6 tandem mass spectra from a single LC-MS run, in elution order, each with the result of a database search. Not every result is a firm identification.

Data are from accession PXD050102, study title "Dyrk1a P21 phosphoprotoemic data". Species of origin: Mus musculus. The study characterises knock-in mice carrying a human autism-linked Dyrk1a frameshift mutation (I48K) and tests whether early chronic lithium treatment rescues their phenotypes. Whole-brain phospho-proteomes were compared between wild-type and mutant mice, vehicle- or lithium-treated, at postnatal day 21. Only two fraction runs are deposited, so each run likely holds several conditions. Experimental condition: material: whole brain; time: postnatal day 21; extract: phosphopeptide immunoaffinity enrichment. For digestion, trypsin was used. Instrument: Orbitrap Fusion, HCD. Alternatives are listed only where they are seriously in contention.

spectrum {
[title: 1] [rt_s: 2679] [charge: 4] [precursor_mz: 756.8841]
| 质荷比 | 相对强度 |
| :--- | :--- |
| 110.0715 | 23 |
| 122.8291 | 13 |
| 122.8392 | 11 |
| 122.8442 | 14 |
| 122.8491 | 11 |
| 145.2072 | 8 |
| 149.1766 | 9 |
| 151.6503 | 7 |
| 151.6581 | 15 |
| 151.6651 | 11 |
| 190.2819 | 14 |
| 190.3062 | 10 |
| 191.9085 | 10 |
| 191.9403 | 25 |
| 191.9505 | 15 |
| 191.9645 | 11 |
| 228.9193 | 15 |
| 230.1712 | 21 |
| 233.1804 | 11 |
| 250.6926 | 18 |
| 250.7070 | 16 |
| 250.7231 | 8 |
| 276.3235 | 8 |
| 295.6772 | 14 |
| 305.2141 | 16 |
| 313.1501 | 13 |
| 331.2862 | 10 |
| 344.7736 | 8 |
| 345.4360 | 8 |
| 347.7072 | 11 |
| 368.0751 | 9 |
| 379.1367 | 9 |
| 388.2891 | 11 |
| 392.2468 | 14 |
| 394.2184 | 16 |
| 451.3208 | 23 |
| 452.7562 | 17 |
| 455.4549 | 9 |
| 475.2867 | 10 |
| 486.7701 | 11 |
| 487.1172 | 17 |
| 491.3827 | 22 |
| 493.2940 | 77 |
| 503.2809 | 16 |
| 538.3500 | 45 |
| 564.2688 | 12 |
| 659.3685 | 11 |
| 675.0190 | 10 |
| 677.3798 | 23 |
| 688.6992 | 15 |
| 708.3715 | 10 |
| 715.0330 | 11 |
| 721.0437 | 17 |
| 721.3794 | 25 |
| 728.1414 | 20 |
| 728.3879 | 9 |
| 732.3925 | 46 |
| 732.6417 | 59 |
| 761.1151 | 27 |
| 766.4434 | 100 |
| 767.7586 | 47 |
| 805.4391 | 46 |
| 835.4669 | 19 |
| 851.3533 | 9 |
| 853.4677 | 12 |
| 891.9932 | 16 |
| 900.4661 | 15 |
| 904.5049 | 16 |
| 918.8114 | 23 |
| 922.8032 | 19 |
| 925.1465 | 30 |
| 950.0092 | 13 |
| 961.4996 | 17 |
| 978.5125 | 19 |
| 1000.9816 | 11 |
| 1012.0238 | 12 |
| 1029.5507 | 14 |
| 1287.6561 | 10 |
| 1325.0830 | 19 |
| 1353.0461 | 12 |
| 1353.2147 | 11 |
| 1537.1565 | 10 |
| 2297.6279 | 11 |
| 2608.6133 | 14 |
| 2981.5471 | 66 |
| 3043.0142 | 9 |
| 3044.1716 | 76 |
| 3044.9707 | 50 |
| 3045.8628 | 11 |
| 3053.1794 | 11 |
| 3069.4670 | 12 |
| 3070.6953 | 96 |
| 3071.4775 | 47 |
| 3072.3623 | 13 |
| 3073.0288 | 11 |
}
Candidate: (tmtpro)-STPSQVTSEEK(tmtpro)DGHS(ph)PMSK(tmtpro), high
Calculated mass: 3023.5093 Da | Precursor error: -0.7 ppm | Protein: Microtubule-associated protein 1A (Map1a, Q9QYR6) | Measured neutral mass: 3023.507 Da
Labelled peaks: Imm-H at 110.0715, cleaved tag at 305.2141, int. PSQ at 313.1501, b1 at 392.2468, y1 at 451.3208, b2-H2O at 475.2867, y6-H3PO4^2 at 486.7701, b2 at 493.2940, y2 at 538.3500, y7^2 at 564.2688, b4-H2O at 659.3685, b4 at 677.3798, p-H3PO4^4 at 732.3925, p-H3PO4^4+i at 732.6417, y4 at 766.4434, b5 at 805.4391, y5-H3PO4 at 835.4669, y10-H3PO4^2 at 853.4677, b11^2 at 891.9932, b6 at 904.5049, y12-H3PO4^2 at 961.4996, y13-H3PO4^2 at 1012.0238, y7-H3PO4 at 1029.5507

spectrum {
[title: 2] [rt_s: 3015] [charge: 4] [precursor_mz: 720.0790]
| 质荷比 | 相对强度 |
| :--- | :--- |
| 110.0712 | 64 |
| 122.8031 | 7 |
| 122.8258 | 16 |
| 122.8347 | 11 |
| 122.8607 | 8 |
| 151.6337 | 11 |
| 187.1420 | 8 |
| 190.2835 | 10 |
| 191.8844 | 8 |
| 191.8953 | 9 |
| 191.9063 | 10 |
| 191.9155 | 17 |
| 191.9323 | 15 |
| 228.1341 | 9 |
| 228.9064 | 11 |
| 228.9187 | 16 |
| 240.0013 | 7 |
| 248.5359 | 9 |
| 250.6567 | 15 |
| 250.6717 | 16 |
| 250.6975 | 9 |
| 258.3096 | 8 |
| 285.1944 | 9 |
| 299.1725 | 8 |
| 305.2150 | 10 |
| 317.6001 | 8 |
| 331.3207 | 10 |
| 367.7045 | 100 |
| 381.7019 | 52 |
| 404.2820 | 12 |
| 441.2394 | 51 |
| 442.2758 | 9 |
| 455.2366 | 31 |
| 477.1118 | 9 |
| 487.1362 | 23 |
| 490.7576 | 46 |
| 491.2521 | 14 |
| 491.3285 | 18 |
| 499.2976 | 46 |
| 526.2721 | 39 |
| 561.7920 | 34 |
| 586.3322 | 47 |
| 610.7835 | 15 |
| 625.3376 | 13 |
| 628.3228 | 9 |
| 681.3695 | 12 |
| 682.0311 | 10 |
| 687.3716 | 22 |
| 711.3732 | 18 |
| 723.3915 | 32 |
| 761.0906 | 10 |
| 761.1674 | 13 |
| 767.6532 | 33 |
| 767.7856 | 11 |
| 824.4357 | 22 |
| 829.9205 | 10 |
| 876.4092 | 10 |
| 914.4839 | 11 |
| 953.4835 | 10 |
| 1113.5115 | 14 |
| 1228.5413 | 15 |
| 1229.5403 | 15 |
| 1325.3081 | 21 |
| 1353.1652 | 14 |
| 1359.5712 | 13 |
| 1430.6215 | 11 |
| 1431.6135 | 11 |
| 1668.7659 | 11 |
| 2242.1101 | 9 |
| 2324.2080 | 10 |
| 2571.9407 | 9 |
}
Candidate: (tmtpro)-HS(ph)GGHFAAAVQAMDC(cam)ETHSPQVR, high
Calculated mass: 2876.2808 Da | Precursor error: +2.1 ppm | Protein: Dual specificity tyrosine-phosphorylation-regulated kinase 1A (Dyrk1a, Q61214) | Measured neutral mass: 2876.287 Da
Labelled peaks: Imm-H at 110.0712, int. VQ at 228.1341, int. AVQ at 299.1725, cleaved tag at 305.2150, b5-H3PO4^2 at 381.7019, b1 at 442.2758, b6-H3PO4^2 at 455.2366, b7-H3PO4^2 at 490.7576, y4 at 499.2976, b8-H3PO4^2 at 526.2721, b9-H3PO4^2 at 561.7920, y5 at 586.3322, b9^2 at 610.7835, b4-H3PO4 at 625.3376, y6 at 723.3915, y7 at 824.4357, y8 at 953.4835, y9 at 1113.5115, y10 at 1228.5413, b20-H2O^2 at 1229.5403, y11 at 1359.5712, y12 at 1430.6215, y12+i at 1431.6135

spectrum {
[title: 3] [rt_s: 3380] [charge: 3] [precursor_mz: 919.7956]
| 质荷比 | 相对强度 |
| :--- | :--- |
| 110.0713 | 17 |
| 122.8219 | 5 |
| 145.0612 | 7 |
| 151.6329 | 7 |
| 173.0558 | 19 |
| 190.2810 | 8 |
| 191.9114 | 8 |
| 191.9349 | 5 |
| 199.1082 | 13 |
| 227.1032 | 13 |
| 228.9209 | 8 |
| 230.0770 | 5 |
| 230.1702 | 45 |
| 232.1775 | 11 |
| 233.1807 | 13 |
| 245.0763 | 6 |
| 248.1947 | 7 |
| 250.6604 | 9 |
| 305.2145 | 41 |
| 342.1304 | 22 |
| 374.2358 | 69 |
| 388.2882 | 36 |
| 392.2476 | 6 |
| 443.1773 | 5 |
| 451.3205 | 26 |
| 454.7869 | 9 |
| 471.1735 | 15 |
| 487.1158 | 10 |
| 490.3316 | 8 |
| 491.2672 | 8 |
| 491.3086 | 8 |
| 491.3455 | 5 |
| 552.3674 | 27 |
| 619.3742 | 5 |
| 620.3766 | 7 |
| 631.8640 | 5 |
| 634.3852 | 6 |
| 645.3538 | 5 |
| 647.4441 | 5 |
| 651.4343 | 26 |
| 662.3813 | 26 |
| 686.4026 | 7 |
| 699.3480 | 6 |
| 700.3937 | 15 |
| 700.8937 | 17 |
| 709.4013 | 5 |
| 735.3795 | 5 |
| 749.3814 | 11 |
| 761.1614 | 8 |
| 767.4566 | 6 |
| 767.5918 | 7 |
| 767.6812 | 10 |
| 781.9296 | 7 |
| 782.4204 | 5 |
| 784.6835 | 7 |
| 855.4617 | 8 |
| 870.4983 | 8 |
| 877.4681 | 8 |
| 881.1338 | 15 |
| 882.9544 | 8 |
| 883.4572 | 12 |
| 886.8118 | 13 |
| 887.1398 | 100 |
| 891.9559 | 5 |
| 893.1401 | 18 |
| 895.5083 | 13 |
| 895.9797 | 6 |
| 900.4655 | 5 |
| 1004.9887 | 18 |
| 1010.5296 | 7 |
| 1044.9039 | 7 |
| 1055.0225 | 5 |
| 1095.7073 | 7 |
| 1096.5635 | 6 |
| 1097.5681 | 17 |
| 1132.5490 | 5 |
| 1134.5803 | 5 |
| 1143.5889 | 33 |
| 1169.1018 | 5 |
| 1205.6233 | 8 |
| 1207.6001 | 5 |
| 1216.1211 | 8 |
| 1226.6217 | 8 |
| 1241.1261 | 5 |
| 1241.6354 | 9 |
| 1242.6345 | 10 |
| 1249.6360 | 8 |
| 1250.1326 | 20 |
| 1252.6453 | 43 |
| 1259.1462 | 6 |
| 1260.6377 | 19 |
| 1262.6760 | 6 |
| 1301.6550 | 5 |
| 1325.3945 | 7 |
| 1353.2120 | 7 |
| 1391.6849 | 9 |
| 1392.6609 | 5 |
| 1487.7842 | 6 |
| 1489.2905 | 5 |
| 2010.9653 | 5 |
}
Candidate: (tmtpro)-S(ph)PPRPSPGSLHYSDEDVTK(tmtpro), medium; (tmtpro)-SPPRPS(ph)PGSLHYSDEDVTK(tmtpro), very low; (tmtpro)-SPPRPSPGS(ph)LHYSDEDVTK(tmtpro), very low
Positional isomers that this scan does not fully resolve.
Protein: Protein sidekick-2 (Sdk2, Q6V4S5) | Measured neutral mass: 2756.365 Da
Labelled peaks (best match): Imm-H at 110.0713, cleaved tag at 305.2145, y1 at 451.3205, y2 at 552.3674, b10-H3PO4^2 at 631.8640, y3 at 651.4343, y9^2 at 699.3480, b11-H3PO4^2 at 700.3937, b11-H3PO4^2+i at 700.8937, b11^2 at 749.3814, b12-H3PO4^2 at 781.9296, b14-H3PO4^2 at 882.9544, b14-H3PO4^2+i at 883.4572, p-H3PO4^3 at 887.1398, y5 at 895.5083, b16-H3PO4^2 at 1004.9887, y6 at 1010.5296, y7 at 1097.5681, y18-H2O^2 at 1134.5803, y18^2 at 1143.5889, y8 at 1260.6377

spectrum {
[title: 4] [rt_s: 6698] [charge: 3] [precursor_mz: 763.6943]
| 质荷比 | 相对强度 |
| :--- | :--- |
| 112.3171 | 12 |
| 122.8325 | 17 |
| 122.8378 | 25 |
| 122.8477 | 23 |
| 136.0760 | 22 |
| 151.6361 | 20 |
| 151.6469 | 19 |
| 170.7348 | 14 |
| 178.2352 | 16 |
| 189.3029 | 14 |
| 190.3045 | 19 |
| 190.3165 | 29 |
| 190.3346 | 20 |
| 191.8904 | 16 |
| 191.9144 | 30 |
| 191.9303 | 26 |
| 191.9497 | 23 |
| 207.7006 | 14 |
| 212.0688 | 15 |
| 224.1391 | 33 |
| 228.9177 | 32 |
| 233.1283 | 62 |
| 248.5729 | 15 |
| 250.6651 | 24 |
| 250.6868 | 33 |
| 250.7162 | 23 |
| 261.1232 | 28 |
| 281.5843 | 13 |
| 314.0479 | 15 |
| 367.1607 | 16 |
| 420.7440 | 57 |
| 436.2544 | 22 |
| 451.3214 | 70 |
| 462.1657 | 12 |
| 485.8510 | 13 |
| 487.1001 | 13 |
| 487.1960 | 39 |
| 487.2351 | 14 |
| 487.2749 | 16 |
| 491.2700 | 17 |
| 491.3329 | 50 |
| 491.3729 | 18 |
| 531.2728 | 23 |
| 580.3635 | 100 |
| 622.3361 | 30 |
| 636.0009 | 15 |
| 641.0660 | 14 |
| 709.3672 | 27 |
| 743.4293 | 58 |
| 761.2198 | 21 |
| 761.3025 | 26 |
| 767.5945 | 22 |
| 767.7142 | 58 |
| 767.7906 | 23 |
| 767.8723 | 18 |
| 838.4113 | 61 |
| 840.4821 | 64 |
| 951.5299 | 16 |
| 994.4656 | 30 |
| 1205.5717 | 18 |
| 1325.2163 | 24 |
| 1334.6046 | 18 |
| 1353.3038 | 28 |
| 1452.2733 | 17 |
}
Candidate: (tmtpro)-MWSESS(ph)LDEPYEK(tmtpro), low; (tmtpro)-MWSES(ph)SLDEPYEK(tmtpro), very low
Positional isomers that this scan does not fully resolve.
Protein: FERM domain-containing protein 4A (Frmd4a, Q8BIE6) | Measured neutral mass: 2288.061 Da
Labelled peaks (best match): Imm-Y at 136.0760, y4^2 at 420.7440, b1 at 436.2544, y1 at 451.3214, y2 at 580.3635, b2 at 622.3361, b3 at 709.3672, y3 at 743.4293, b4 at 838.4113, y4 at 840.4821, b6-H3PO4 at 994.4656

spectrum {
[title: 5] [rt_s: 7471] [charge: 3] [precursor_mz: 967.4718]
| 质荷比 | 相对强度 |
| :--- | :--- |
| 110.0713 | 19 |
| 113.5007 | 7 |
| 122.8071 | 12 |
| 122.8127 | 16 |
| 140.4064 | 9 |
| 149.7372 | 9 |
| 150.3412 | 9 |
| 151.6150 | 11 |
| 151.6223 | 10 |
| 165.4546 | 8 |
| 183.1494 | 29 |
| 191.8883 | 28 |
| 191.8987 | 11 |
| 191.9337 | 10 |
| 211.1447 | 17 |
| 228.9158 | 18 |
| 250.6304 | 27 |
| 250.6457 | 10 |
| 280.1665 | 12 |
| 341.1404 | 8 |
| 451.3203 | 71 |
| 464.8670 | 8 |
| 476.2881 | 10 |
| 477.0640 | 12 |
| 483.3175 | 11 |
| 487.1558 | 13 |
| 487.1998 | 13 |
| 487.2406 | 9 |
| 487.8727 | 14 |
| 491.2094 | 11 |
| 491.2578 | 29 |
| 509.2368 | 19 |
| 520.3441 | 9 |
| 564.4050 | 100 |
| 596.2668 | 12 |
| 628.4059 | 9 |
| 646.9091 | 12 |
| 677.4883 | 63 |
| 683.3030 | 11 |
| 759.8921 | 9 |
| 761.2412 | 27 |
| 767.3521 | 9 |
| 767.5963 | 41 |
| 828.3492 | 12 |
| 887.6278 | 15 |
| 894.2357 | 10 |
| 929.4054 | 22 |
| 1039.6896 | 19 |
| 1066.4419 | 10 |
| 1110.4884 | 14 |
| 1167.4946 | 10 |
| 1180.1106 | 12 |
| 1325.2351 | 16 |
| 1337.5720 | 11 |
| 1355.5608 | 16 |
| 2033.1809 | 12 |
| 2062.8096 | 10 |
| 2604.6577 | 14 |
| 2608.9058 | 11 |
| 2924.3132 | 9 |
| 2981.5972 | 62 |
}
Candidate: (ac)-TDIHSSYTYTGSMTSATS(ph)PIILK(tmtpro), low; (ac)-TDIHSSYTYTGSMTS(ph)ATSPIILK(tmtpro), very low; (ac)-TDIHSSYTYTGSMTSAT(ph)SPIILK(tmtpro), very low
Positional isomers that this scan does not fully resolve.
Measured neutral mass: 2899.394 Da
Labelled peaks (best match): Imm-H at 110.0713, y1 at 451.3203, b4 at 509.2368, y2 at 564.4050, b5 at 596.2668, y3 at 677.4883, b6 at 683.3030, b7-H2O at 828.3492, y5 at 887.6278, b8-H2O at 929.4054, b12-H2O at 1337.5720

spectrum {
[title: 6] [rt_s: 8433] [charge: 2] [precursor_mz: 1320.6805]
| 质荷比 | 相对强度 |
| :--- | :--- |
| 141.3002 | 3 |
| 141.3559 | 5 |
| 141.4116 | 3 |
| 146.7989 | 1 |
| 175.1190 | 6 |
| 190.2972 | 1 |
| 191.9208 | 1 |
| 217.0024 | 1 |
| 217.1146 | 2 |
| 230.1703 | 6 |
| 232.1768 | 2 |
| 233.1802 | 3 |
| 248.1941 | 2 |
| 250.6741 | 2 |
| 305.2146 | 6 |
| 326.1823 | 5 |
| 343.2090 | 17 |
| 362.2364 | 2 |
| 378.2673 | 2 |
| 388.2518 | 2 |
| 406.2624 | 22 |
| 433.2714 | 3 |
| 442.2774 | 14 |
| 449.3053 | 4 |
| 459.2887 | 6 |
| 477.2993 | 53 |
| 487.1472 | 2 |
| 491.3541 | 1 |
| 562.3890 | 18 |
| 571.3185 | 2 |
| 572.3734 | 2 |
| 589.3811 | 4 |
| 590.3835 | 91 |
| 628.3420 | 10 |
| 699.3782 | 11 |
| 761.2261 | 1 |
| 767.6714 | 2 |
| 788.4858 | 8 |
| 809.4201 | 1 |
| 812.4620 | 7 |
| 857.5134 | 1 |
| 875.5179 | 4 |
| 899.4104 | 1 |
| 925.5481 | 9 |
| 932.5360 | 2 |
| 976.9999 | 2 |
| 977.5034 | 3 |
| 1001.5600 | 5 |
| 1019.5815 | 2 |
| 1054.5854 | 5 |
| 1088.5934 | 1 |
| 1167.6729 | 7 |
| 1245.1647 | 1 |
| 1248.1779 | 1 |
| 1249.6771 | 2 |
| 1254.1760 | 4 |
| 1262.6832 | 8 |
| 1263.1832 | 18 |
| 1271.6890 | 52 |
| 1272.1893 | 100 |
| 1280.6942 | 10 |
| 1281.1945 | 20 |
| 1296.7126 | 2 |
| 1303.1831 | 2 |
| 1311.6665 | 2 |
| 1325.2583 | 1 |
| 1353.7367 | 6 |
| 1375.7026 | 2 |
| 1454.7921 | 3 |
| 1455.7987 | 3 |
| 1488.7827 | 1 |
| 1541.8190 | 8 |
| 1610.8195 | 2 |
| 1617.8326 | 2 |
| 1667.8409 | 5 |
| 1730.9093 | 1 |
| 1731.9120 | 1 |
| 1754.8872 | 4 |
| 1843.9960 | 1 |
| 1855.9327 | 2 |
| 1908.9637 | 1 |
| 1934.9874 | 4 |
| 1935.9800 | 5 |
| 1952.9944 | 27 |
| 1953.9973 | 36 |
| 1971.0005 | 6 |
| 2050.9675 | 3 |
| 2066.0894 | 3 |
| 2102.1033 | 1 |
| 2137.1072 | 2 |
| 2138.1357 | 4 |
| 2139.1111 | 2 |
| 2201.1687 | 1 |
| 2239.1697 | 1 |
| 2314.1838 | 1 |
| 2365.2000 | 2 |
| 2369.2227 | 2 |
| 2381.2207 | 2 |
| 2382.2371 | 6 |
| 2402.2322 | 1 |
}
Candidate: (tmtpro)-TALPTSGS(ph)STGELELLAGEVPAR, fairly high; (tmtpro)-TALPTSGSS(ph)TGELELLAGEVPAR, very low
Positional isomers that this scan does not fully resolve.
Calculated mass: 2639.3380 Da | Precursor error: +3.2 ppm | Protein: Epsin-1 (Epn1, Q80VP1) | Measured neutral mass: 2639.346 Da
Labelled peaks (best match): y1 at 175.1190, cleaved tag at 305.2146, y3-NH3 at 326.1823, y3 at 343.2090, a1 at 378.2673, b1 at 406.2624, y4 at 442.2774, a2 at 449.3053, b2-H2O at 459.2887, b2 at 477.2993, a3 at 562.3890, y5 at 571.3185, b3-H2O at 572.3734, b3 at 590.3835, y6 at 628.3420, y7 at 699.3782, b5 at 788.4858, y8 at 812.4620, b6-H2O at 857.5134, b6 at 875.5179, y9 at 925.5481, b7 at 932.5360, y20-H3PO4^2 at 976.9999, y20-H3PO4^2+i at 977.5034, b8-H3PO4 at 1001.5600, y10 at 1054.5854, b9-H3PO4 at 1088.5934, y11 at 1167.6729, p-H3PO4^2 at 1271.6890, p-H3PO4^2+i at 1272.1893, y12 at 1296.7126, p-H2O^2 at 1311.6665, y13 at 1353.7367, b12-H3PO4 at 1375.7026, y14 at 1454.7921, y14+i at 1455.7987, b13-H3PO4 at 1488.7827, y15 at 1541.8190, b14-H3PO4 at 1617.8326, b15-H3PO4 at 1730.9093, b15-H3PO4+i at 1731.9120, y18-H3PO4 at 1754.8872, b16-H3PO4 at 1843.9960, y19-H3PO4 at 1855.9327, y20-H3PO4 at 1952.9944, y20-H3PO4+i at 1953.9973, y20 at 2050.9675, y21-H3PO4 at 2066.0894, y22-H3PO4 at 2137.1072